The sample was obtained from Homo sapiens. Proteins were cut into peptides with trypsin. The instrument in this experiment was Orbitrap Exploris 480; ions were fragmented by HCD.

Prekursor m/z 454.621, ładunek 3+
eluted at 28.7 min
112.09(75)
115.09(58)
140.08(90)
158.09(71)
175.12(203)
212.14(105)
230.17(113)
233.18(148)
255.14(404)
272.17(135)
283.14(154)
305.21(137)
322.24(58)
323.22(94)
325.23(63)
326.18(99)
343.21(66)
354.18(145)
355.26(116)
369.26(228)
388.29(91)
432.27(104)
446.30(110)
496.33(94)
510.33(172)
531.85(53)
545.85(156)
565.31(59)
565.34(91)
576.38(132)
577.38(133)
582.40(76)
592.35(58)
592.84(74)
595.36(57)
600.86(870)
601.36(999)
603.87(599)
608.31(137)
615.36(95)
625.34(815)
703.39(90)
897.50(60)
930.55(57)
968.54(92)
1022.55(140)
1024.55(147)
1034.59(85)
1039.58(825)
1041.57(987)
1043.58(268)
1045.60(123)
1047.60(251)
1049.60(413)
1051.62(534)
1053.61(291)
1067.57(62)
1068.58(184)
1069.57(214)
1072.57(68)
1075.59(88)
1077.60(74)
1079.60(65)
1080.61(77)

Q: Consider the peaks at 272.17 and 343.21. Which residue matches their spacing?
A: The gap equals 71.04 and corresponds to alanine (A), which has a residue mass of 71.04.

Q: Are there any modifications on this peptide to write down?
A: Yes, modified as follows: a TMTpro tag on the N-terminus and a TMTpro tag on K1.

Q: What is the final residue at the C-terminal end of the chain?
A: Residue: arginine (R).

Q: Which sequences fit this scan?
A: (tmtpro)-K(tmtpro)PGQAPR (prob. 98%)

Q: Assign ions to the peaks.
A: 112.09 -> imm. R-NH3, 158.09 -> y1-NH3, 175.12 -> y1, 255.14 -> y2-NH3, 272.17 -> y2, 283.14 -> internal-PGQ, 305.21 -> intact tag, 326.18 -> y3-NH3, 343.21 -> y3, 354.18 -> internal-PGQA, 369.26 -> b1++, 446.30 -> b3++, 510.33 -> b4++, 545.85 -> b5++, 608.31 -> y6-NH3, 625.34 -> y6

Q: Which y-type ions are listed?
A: y1, y2, y3 and y6.

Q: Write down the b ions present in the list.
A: b1, b3, b4 and b5.